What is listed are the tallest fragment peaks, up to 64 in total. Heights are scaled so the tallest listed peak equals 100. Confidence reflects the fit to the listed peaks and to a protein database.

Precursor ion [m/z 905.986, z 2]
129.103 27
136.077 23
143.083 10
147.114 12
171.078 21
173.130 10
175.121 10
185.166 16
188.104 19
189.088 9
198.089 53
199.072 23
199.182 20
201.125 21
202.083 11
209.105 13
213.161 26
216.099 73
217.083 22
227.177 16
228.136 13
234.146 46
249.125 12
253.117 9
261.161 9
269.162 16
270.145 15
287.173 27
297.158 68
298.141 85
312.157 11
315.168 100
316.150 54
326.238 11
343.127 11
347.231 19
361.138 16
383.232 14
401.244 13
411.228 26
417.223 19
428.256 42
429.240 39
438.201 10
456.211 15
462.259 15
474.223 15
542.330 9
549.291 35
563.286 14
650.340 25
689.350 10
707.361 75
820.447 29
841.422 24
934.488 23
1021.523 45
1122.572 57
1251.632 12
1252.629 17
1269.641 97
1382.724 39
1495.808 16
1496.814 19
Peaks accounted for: 147.114 = y1+ +K, 234.146 = y2+ +S, 347.231 = y3+ +I, 462.259 = y4+ +D, 549.291 = y5+ +S, 650.340 = y6+ +T, 707.361 = y7+ +G, 820.447 = y8+ +L, 934.488 = y9+ +N, 1021.523 = y10+ +S, 1122.572 = y11+ +T, 1269.641 = y12+ +F, 1382.724 = y13+ +I, 1495.808 = y14+ +L, 216.099 = b2+ +NT, 315.168 = b3+ +V, 428.256 = b4+ +L, 129.103 = y1-H2O+, 689.350 = y7-H2O+, 1251.632 = y12-H2O+, 198.089 = b2-H2O+, 199.072 = b2-NH3+, 297.158 = b3-H2O+, 298.141 = b3-NH3+, 411.228 = b4-NH3+, 188.104 = a2+, 287.173 = a3+, 171.078 = int. TS-H2O, 173.130 = int. TV-CO, 185.166 = int. VL-CO, 189.088 = int. TS, 199.182 = int. LI-CO, 201.125 = int. TV, 202.083 = int. SN, 213.161 = int. VL, 227.177 = int. LI, 228.136 = int. NL, 249.125 = int. FT, 261.161 = int. IF, 361.138 = int. GTSD, 1252.629 = y12-H2O+ isotope, 1496.814 = y14+ isotope
Sequences that fit:
  NTVLIFTSNLGTSDISK isolated at M+1: 90%
Formula: C79H132N20O28 | Theoretical neutral mass: 1808.9520 Da | Explained intensity: 78% | Cleavages seen: 15 of 16 | Protein: ATP-dependent Clp protease ATP-binding subunit ClpC1 (clpC1, A0R574) | Precursor neutral mass: 1809.957 Da (M+1 peak)

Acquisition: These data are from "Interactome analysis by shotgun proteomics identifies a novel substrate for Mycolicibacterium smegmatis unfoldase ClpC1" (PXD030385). The biological material was derived from Mycolicibacterium smegmatis MC2 155. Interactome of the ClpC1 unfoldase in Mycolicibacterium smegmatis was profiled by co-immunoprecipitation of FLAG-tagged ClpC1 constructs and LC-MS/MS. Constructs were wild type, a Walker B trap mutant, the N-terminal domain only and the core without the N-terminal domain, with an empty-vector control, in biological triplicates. Conditions of this sample: strain: MC2155; treatment: anti-FLAG co-immunoprecipitation. Digested with trypsin. The instrument in this experiment was Q Exactive.